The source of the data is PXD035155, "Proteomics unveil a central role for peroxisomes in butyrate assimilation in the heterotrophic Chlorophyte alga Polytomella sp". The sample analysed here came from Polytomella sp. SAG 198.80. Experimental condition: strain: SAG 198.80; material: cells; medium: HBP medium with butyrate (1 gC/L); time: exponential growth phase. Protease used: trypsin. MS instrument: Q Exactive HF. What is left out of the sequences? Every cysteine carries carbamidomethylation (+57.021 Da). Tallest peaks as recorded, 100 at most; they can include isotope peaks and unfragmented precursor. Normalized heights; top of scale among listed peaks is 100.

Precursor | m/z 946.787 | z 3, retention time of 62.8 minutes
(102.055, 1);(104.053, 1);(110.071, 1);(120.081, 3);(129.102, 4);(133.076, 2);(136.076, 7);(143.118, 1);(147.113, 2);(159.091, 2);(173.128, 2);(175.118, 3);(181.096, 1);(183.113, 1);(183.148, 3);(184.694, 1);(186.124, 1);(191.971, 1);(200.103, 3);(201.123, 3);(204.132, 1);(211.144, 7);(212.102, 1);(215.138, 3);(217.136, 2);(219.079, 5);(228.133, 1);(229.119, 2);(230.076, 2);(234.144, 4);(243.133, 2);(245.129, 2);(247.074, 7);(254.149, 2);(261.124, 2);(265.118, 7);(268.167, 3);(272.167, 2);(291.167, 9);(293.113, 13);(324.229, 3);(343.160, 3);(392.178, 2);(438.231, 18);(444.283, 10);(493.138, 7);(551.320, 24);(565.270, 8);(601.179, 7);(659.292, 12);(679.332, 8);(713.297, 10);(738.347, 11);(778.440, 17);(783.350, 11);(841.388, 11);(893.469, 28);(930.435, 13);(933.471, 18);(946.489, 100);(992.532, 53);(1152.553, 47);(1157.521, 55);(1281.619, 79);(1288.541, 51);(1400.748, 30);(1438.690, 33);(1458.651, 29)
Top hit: YEVANQDHSLMLGVECVDNILFGSK
Probability correct: 99%
Mods: only the fixed ones
Share of listed intensity explained: 58%
Backbone bonds with an ion: 15 of 24
Source protein: Amine oxidase domain-containing protein (PPAR00522_LOCUS11308, A0A7S0UXR5)
Position in protein: 455-479
Neutral mass: 2837.339 Da
Order not shown by the fragments: Y1-E2, A4-L10, L12-G13, N19-I20
Peaks accounted for:
147.113: y1
234.144: y2
291.167: y3
438.231: y4
551.320: y5
778.440: y7
893.469: y8
992.532: y9
1152.553: y10
1281.619: y11
293.113: b2
392.178: b3
1157.521: b10
1288.541: b11
1458.651: b13
129.102: y1-H2O
265.118: a2
173.128: int SL-CO
183.113: int SL-H2O
201.123: int SL
217.136: int LM-CO
228.133: int NI
229.119: int EV
230.076: int DN
245.129: int LM
343.160: int DNI
102.055: imm(E)
104.053: imm(M)
110.071: imm(H)
120.081: imm(F)
136.076: imm(Y)